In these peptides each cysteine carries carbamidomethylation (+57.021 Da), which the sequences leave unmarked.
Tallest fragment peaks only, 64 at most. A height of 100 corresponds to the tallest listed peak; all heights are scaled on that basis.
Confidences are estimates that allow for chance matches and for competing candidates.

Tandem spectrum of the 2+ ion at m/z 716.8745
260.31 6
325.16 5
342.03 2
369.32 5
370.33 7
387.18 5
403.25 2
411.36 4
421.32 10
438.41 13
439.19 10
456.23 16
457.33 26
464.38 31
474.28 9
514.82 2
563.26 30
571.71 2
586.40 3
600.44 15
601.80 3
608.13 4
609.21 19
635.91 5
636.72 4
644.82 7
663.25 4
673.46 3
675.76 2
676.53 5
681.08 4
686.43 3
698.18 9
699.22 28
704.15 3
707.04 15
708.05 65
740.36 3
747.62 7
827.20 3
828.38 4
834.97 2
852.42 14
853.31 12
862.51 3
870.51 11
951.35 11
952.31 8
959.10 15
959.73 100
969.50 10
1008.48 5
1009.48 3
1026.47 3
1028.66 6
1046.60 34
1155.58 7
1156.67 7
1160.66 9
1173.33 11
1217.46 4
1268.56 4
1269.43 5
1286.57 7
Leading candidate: SGAGNSPDAIVGFIK
Match confidence: very strong, 99%
Modifications: none; Chemical formula: C63H101N17O21; Error: -0.9 ppm; Share of listed intensity explained: 67%; Bonds covered: 12 of 14; Neutral mass: 1431.734 Da
Identified fragments:
y2: 260.31
b5-H2O: 369.32
b5-NH3: 370.33
b5: 387.18
b6-H2O: 456.23
b6-NH3: 457.33
y4: 464.38
b6: 474.28
y5: 563.26
y12-H2O^2: 600.44
y14^2: 673.46
y6: 676.53
b8: 686.43
p-H2O^2: 708.05
b9-NH3: 740.36
y7: 747.62
b10-H2O: 852.42
y8: 862.51
b10: 870.51
b11-H2O: 951.35
b11-H2O+i: 952.31
y9: 959.73
b11: 969.50
b12-H2O: 1008.48
b12: 1026.47
y10-H2O: 1028.66
y10: 1046.60
b13-H2O: 1155.58
y11: 1160.66
b14-H2O: 1268.56
b14: 1286.57

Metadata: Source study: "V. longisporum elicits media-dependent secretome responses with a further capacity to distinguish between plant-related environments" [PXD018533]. Sample species: Verticillium longisporum. Sample conditions: strain: Vl43; material: culture supernatant (exoproteome); medium: simulated xylem medium; time: 4 days in test medium after 4 days pre-culture. Proteolysis was carried out with trypsin. The measurements used LTQ Orbitrap Velos as the mass spectrometer and CID for fragmentation. Fragment m/z values are accurate only to about 0.5.